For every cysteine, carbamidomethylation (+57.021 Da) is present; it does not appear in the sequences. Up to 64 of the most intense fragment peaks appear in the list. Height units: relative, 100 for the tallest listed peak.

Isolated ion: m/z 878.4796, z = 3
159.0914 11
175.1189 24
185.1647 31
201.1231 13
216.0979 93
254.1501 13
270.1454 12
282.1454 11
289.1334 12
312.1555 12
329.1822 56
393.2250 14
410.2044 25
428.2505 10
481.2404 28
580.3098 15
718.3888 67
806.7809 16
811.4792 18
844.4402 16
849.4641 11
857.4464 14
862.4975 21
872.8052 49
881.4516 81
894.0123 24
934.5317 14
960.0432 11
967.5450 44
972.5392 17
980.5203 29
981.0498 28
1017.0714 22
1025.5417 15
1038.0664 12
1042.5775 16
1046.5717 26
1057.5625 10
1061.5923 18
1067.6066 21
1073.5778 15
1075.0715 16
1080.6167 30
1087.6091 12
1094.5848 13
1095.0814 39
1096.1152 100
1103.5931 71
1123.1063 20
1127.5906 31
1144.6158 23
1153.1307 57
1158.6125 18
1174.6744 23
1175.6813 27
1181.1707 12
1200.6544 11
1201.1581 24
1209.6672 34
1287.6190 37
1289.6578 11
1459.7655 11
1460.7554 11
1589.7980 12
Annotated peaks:
175.12  y1 +R
1046.57  y8
981.05  y17++
1103.59  y19++ +NM
1153.13  y20++ +V
1209.67  y21++ +L
806.78  y21+++
849.46  y22+++ +Q
216.10  b2 +SQ
329.18  b3 +L
428.25  b4 +V
972.54  y17-NH3++
1038.07  y18-NH3++
1094.58  y19-H2O++
1095.08  y19-NH3++
1144.62  y20-NH3++
1200.65  y21-H2O++
1201.16  y21-NH3++
312.16  b3-NH3
872.81  precursor-NH3+++
Possible sequences:
1. SQLVNMSTVLTRAVSIVYPNRER (highly likely)
Modifications: none
Calculated monoisotopic mass: 2632.4119 Da
Precursor mass error: +1.9 ppm
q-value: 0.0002
Measured neutral mass: 2632.417 Da
Order taken from the database: N5-M6, S7-S15, I16-E22

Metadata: Organism(s): Drosophila melanogaster. Conditions of this sample: material: ovary; genotype: transgenic Zucchini-TurboID; treatment: bait: Zucchini-TurboID; extract: streptavidin-enriched biotinylated peptides. Digestion of the proteins employed trypsin. Fragment spectra were generated by HCD and measured on Orbitrap Eclipse.